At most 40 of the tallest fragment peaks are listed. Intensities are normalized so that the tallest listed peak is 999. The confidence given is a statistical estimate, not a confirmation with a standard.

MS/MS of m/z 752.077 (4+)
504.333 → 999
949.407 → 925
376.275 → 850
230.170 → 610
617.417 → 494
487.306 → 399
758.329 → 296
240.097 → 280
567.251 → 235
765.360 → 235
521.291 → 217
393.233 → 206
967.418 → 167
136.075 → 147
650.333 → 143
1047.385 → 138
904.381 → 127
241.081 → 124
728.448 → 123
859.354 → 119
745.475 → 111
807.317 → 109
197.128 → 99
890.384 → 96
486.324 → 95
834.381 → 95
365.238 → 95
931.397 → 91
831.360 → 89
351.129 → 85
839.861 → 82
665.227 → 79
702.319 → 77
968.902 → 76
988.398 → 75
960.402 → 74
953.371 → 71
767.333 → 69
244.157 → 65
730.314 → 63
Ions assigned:
376.28  y1 +K[+229.1629]
504.33  y2 +Q
617.42  y3 +L
745.48  y4 +Q
393.23  b1 +[+229.1629]-Y
521.29  b2 +Q
650.33  b3 +E
765.36  b4 +D
1047.39  b6 +S[+79.9663]D
486.32  y2-H2O
487.31  y2-NH3
244.16  y2-NH3++
728.45  y4-NH3
834.38  b5-H3PO4
949.41  b6-H3PO4
807.32  b11-H3PO4++
953.37  b13-H3PO4++
365.24  a1
665.23  int. PERS[+79.9663]D
136.08  immonium Y
230.17  intact tag
Interpretation: [+229.1629]-YQEDS[+79.9663]DPERS[+79.9663]DYEEQQLQK[+229.1629] - low, 55%; else [+229.1629]-YQEDS[+79.9663]DPERSDY[+79.9663]EEQQLQK[+229.1629] - very low, 30%; else [+229.1629]-YQEDSDPERS[+79.9663]DY[+79.9663]EEQQLQK[+229.1629] - very low, 10%
Source protein: RNA demethylase ALKBH5 (ALKBH5, Q6P6C2)
Residues: 60-78

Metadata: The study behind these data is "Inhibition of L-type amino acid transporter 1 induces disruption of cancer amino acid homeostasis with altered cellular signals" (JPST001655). In terms of species, the sample is from Homo sapiens. enzyme=trypsin. The instrument was Q Exactive.